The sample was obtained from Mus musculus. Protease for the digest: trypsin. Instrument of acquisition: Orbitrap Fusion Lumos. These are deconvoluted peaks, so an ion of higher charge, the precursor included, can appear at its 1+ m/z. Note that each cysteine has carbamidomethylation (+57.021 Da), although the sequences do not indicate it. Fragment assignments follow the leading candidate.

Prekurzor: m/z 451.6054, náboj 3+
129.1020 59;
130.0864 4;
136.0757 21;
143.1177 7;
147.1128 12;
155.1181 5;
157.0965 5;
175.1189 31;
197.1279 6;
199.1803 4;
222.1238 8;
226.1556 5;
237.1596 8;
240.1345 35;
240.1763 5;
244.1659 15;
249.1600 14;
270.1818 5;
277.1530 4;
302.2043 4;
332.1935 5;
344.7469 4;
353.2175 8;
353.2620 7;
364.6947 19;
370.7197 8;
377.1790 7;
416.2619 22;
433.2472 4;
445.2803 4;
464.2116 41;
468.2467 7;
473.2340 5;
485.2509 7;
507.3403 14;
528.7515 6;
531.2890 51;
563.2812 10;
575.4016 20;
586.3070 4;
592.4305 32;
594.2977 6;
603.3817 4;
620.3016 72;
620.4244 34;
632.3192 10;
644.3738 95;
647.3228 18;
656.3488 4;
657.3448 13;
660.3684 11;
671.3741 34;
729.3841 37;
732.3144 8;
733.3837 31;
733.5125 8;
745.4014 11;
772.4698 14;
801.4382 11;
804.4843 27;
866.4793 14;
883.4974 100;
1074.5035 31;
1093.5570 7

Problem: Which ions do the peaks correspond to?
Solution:
y1 175.1189
y3 377.1790
y4 464.2116
y5 563.2812
y6 620.3016
y7 733.3837
b2(2+) 129.1020
b4 507.3403
b5 620.4244
b6 733.5125
b5-NH3(2+) 302.2043
a5 592.4305
int. IGV 270.1818

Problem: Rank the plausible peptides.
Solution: {"KKHLIIGVSSDR": "99%"}

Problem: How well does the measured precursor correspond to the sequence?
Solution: Against the calculated m/z of 451.6051, the error is +0.6 ppm.

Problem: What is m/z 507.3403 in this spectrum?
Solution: m/z 507.3403 is due to b4, that is, the first 4 residues (KKHL), charge 1+.